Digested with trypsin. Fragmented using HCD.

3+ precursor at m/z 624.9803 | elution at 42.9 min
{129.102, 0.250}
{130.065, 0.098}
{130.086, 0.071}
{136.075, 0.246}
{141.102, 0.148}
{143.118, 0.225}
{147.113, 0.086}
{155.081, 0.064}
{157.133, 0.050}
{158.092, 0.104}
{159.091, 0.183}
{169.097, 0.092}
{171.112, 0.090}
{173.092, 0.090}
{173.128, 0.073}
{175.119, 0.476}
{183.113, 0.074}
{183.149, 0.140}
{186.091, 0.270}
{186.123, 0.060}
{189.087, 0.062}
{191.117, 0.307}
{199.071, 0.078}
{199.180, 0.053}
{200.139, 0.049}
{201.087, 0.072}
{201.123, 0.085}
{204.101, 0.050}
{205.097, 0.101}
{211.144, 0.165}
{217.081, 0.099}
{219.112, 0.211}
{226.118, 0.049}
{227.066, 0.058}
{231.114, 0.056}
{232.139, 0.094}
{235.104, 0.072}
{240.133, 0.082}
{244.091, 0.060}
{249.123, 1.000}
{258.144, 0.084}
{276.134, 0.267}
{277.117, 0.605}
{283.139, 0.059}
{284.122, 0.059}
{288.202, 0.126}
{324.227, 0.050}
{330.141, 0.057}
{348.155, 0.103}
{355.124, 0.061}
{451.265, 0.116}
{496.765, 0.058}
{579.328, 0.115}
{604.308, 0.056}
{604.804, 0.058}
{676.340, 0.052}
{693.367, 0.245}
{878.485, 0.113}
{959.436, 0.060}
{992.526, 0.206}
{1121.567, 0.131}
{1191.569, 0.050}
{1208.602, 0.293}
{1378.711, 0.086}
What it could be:
- FEAFGLSENK[Carbamidomethyl]NQYLR (fairly high, 90%)
Calculated monoisotopic mass: 1871.9166 Da
Precursor mass error: +1.3 ppm
Bond coverage: 12 of 14
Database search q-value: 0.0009
Fragment ions: 136.075 imm Y, 143.118 internal GL-CO, 158.092 y1-NH3, 171.112 internal GL, 173.092 internal EA-CO, 173.128 internal LS-CO, 175.119 y1, 183.113 internal LS-H2O, 189.087 internal SE-CO, 191.117 internal AF-CO, 199.071 internal SE-H2O, 201.087 internal EA, 201.123 internal LS, 205.097 internal FG, 217.081 internal SE, 219.112 internal AF, 240.133 internal GLS-H2O, 244.091 internal EN, 249.123 a2, 258.144 internal GLS, 276.134 internal AFG, 277.117 b2, 288.202 y2, 330.141 b3-H2O, 348.155 b3, 451.265 y3, 496.765 y7^2, 579.328 y4, 604.804 y9^2, 676.340 y5-NH3, 693.367 y5, 878.485 y6, 992.526 y7, 1121.567 y8, 1191.569 y9-NH3, 1208.602 y9, 1378.711 y11